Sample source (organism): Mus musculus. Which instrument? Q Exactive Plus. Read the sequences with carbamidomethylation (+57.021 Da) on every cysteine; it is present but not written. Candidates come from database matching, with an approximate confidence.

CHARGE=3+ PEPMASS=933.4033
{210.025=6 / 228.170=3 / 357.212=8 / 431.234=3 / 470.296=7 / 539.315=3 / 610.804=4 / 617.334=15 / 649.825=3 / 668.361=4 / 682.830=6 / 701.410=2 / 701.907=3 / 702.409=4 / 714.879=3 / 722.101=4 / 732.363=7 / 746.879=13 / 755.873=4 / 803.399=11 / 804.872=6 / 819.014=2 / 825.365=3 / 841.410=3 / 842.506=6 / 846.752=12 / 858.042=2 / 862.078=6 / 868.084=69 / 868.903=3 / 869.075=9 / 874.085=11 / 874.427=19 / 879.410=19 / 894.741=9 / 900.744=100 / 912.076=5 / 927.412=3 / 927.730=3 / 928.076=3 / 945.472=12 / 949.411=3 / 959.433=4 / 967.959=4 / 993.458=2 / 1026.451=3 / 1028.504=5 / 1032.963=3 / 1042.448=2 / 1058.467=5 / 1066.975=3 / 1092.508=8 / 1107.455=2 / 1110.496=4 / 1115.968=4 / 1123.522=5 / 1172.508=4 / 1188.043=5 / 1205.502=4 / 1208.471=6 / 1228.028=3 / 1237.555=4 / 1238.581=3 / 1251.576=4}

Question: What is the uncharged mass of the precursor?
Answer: 2797.188 Da, obtained as 3 × (m/z − 1.00728).

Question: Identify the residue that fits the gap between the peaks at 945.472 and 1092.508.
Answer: Difference 147.036, in line with methionine (M) with oxidation (residue mass 147.035).

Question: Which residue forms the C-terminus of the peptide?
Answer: R, arginine.

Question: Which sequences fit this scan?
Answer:
1) KVELS[Phospho]ES[Phospho]EEDKGSKM[Oxidation]AAADSVQQR | confident

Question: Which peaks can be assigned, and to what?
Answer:
228.170 → b2+
357.212 → b3+
431.234 → y3+
470.296 → b4+
539.315 → b5-H3PO4+
610.804 → y11++
617.334 → y5+
668.361 → b6-H3PO4+
682.830 → y13++
714.879 → y14-CH4SO++
732.363 → y6+
746.879 → y14++
803.399 → y7+
900.744 → parent-H3PO4+++
912.076 → parent-CH4SO+++
927.730 → parent-NH3+++
928.076 → parent-NH3+++ iso1
945.472 → y9+
949.411 → b17-H3PO4++
1028.504 → y10-CH4SO+
1042.448 → b19-H3PO4++
1092.508 → y10+
1115.968 → y20-H3PO4++
1172.508 → y21-H3PO4++
1208.471 → b10-H3PO4+

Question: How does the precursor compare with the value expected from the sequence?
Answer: Calculation gives m/z 933.4032, hence an error of +0.1 ppm.

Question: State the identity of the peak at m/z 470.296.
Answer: Identity of m/z 470.296: b4+ - the first 4 residues (KVEL), charge 1+.

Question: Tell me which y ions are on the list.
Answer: y3, y5, y6, y7, y9, y10, y11, y13 and y14.